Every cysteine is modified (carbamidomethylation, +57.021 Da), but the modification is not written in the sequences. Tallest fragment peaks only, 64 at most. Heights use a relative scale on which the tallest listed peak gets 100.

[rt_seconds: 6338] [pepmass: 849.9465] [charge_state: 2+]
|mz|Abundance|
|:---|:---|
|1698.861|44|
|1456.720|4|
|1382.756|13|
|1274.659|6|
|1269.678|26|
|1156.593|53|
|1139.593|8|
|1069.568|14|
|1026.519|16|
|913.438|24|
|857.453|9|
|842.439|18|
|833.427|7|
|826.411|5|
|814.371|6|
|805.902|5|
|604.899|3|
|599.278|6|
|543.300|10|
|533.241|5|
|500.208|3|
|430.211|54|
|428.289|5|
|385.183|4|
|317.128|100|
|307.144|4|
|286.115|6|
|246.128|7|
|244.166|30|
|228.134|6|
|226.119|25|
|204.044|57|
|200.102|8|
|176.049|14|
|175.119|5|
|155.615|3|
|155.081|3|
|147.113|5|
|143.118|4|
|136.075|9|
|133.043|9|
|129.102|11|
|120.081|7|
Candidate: [+43.0058]-CILLSNLSSTSHVPK
Conf.: 0.90
Also possible: -
PTMs: carbamylation on the N-terminus
Elemental formula: C72H123N21O24S
Monoisotopic mass: 1697.8771 Da
Precursor error: +0.8 ppm
Intensity explained: 65%
Cleavages seen: 8 of 14
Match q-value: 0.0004
Measured neutral mass: 1697.878 Da
Marked peaks: 129.102 y1-H2O; 133.043 imm. C(cam); 147.113 y1; 176.049 a1; 204.044 b1; 228.134 NL internal; 244.166 y2; 317.128 b2; 430.211 b3; 543.300 b4; 842.439 y8; 857.453 b7; 1069.568 y10; 1156.593 y11; 1269.678 y12; 1382.756 y13

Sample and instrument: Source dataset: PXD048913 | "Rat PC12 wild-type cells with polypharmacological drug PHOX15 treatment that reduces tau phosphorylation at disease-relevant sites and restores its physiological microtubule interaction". Sample origin: Rattus norvegicus. Digestion enzyme: trypsin. The instrument in this experiment was Q Exactive.